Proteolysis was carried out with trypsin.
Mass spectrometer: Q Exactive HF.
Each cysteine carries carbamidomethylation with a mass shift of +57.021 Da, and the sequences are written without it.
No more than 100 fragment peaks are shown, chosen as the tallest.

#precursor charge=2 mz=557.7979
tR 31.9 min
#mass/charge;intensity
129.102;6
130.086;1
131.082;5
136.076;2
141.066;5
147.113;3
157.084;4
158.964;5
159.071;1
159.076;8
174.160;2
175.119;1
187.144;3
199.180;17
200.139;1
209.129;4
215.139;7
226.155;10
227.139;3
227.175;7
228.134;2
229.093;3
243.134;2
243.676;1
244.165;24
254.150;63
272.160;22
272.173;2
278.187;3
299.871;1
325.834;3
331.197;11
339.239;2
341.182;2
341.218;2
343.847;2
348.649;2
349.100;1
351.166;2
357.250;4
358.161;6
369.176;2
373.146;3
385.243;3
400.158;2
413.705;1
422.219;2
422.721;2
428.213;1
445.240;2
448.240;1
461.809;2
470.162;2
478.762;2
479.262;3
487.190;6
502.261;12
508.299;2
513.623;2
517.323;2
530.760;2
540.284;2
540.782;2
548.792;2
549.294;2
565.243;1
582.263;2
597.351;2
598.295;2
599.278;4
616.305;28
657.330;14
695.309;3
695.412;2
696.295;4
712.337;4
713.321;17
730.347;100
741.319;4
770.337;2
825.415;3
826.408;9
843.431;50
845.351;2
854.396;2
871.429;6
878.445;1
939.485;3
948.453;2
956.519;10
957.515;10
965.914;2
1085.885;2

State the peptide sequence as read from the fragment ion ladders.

The precursor appears at m/z 557.7979 with charge 2+; its neutral mass is 1113.581 Da.

y ladder, starting at 19.018 for water plus a proton, read from the C-terminus:
y1 147.113: +128.095 = K
y2 244.165: +97.052 = P
y3 331.197: +87.032 = S
y4 445.240: +114.043 = N
y5 502.261: +57.021 = G
y6 616.305: +114.044 = N
y7 730.347: +114.042 = N
y8 843.431: +113.084 = L/I
y9 956.519: +113.088 = L/I
Last y ion to MH+: 158.07 = perhaps A + S, or G + T (order unknown)

b series (read from the N-terminus; start 1.007, a proton):
b2 159.076: +158.069 = perhaps A + S, or G + T (order unknown)
b3 272.160: +113.084 = L/I
b4 385.243: +113.083 = L/I
b 871.429: +486.186 = a gap, left open
Last b ion to whole peptide (MH+, less water): 225.15 = perhaps K + P (order unknown)

The steps fix [158.069]LLNNGNSPK, where a mass stands for residues that they leave open. Mass does not tell L from I, so L stands for either.

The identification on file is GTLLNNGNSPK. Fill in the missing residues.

158.069 = GT (calculated 158.069)
Its calculated mass is 1113.578 Da, and the precursor gives 1113.581.

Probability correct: 0.99
Annotated peaks: y1 (147.113), y2 (244.165), y3 (331.197), y4 (445.240), y5 (502.261), y6 (616.305), y7 (730.347), y8 (843.431), y8^2 (422.219), y9 (956.519), y9^2 (478.762), b2 (159.076), b3 (272.160), b4 (385.243), b9 (871.429), y1-H2O (129.102), y1-NH3 (130.086), y2-H2O (226.155), y2-NH3 (227.139), y4-NH3 (428.213), y6-H2O (598.295), y6-NH3 (599.278), y7-H2O (712.337), y7-NH3 (713.321), y8-H2O (825.415), y8-NH3 (826.408), y8-NH3^2 (413.705), y9-NH3 (939.485), b2-H2O (141.066), b3-H2O (254.150), b9-NH3 (854.396), a2 (131.082), a4 (357.250), p-H2O^2 (548.792), TL-CO internal (187.144), LL-CO internal (199.180), LN-CO internal (200.139), TL internal (215.139), LL internal (227.175), LN internal (228.134), NN internal (229.093), LLN internal (341.218), NGNS internal (373.146), NNGN internal (400.158), y9^2 isotope (479.262), p-H2O^2 isotope (549.294), y9 isotope (957.515)